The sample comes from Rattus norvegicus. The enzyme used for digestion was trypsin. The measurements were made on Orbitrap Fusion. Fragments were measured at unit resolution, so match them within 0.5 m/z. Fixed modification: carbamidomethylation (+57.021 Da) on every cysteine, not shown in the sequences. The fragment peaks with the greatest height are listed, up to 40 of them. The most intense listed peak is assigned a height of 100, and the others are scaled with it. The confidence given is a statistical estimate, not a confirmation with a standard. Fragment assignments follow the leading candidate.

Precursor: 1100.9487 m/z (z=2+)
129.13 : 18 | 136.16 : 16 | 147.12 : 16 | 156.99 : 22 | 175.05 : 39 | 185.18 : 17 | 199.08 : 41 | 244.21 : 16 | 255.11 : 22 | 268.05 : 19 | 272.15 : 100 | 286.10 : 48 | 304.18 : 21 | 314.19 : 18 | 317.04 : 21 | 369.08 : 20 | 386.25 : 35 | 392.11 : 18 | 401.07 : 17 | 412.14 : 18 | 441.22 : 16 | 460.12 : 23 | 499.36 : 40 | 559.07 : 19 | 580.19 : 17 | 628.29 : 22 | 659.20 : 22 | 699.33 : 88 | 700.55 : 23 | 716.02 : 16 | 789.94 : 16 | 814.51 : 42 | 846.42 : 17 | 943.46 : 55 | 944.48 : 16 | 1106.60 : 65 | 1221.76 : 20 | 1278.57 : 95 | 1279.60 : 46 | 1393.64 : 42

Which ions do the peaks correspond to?
immonium Y = 136.16, a2 = 147.12, b2-H2O = 156.99, b2 or y1 = 175.05, y2-NH3 = 255.11, y2 = 272.15, b3-H2O = 286.10, b3 = 304.18, y3 = 386.25, b5-H2O = 460.12, y4 = 499.36, y5 = 628.29, y6 = 699.33, y7 = 814.51, y8 = 943.46, y8 isotope = 944.48, y9 = 1106.60, y10 = 1221.76, y11 = 1278.57, y11 isotope = 1279.60, y12 = 1393.64

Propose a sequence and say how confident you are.
SSESSCGLDGDYEDAELNPR
How sure: 99%

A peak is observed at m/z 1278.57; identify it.
m/z 1278.57 is y11: the last 11 residues (GDYEDAELNPR), charge 1+.

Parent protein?
Breakpoint cluster region protein (Bcr, F1LXF1), residues 236 to 255.

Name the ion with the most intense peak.
m/z 272.15 is labelled y2, which refers to the last 2 residues (PR), charge 1+.

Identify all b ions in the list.
b3.